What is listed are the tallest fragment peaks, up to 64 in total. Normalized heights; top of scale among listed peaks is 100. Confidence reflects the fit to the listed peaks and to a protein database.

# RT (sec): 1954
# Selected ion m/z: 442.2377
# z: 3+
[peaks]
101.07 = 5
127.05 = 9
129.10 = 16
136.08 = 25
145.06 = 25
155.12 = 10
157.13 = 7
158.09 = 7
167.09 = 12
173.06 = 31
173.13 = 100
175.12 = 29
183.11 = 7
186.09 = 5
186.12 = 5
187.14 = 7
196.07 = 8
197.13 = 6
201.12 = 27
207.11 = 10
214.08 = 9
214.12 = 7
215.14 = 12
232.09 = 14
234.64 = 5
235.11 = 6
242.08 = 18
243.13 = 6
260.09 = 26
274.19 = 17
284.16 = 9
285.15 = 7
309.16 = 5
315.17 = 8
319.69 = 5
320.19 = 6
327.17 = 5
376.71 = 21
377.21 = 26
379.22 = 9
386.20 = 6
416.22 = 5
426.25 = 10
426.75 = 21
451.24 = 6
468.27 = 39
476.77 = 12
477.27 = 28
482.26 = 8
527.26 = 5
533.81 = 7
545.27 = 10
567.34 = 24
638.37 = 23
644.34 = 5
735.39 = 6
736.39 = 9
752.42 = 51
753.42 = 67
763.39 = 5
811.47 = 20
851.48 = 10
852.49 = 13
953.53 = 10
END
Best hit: DGSLTVNAVH[Carbamidomethyl]VR (90%)
Monoisotopic mass: 1323.6895 Da | Mass error: +1.3 ppm | Bond coverage: 10 of 11 | Protein: Secreted protein (RAM_03835, A0A9R0NRF1) | Residues: 182-193 | Species: Amycolatopsis mediterranei | Residues the ladder does not order: D1-G2
Annotated peaks: a2 (145.06); y1-NH3 (158.09); b2 (173.06); y1 (175.12); a3 (232.09); y3(2+) (234.64); b3-H2O (242.08); b3 (260.09); y2 (274.19); VNA internal (285.15); TVN internal (315.17); y5(2+) (319.69); y6(2+) (376.71); TVNA internal (386.20); y7(2+) (426.25); y3-NH3 (451.24); y3 (468.27); y8(2+) (476.77); y4 (567.34); y5 (638.37); y6-NH3 (735.39); y6 (752.42); y7 (851.48)

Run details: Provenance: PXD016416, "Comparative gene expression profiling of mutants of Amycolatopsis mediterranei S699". Sample source (organism): Amycolatopsis mediterranei S699. Conditions of this sample: material: cells. Proteins were digested with trypsin. Recorded on Q Exactive.